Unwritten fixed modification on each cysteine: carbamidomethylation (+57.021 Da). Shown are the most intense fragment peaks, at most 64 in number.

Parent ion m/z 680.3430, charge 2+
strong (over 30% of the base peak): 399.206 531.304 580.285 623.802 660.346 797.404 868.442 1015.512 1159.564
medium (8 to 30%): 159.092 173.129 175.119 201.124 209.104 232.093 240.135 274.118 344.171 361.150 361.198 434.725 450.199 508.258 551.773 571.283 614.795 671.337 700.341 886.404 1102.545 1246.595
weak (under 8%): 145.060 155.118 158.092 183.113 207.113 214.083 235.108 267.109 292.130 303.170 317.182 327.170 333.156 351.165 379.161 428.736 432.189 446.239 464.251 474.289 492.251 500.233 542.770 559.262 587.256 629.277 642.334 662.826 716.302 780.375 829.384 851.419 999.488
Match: LSGSFAHQ[+0.9840]GLWR
Probability correct: 0.99
Alternatives: none close
Bond coverage: 11 of 11
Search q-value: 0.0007
From protein: Lens fiber membrane intrinsic protein (LIM2, P55344)
Position in protein: 33-44
Taxon: Homo sapiens
Precursor neutral mass: 1358.671 Da
Order not shown by the fragments: none
Fragment annotation:
- 175.12: y1
- 361.20: y2
- 531.30: y4
- 660.35: y5
- 797.40: y6
- 399.21: y6^2
- 868.44: y7
- 434.73: y7^2
- 1015.51: y8
- 508.26: y8^2
- 1102.55: y9
- 551.77: y9^2
- 1159.56: y10
- 580.29: y10^2
- 1246.60: y11
- 623.80: y11^2
- 201.12: b2
- 700.34: b7
- 829.38: b8
- 886.40: b9
- 999.49: b10
- 158.09: y1-17
- 344.17: y2-17
- 780.38: y6-17
- 851.42: y7-17
- 542.77: y9-18^2
- 571.28: y10-18^2
- 614.80: y11-18^2
- 183.11: b2-18
- 240.14: b3-18
- 327.17: b4-18
- 173.13: a2
- 671.34: p-18^2
- 145.06: int. SG
- 207.11: int. SF-28
- 209.10: int. AH
- 214.08: int. SGS-18
- 232.09: int. SGS
- 235.11: int. SF
- 267.11: int. HQ[+0.9840]
- 274.12: int. GSF-18
- 292.13: int. GSF
- 379.16: int. SGSF
- 159.09: immonium W

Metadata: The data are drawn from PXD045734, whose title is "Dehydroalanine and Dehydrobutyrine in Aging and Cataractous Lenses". Species of origin: Homo sapiens. The sample: material: lens fiber cells; extract: urea-insoluble fraction. Digested with trypsin. Fragmentation by HCD; spectra measured on Q Exactive.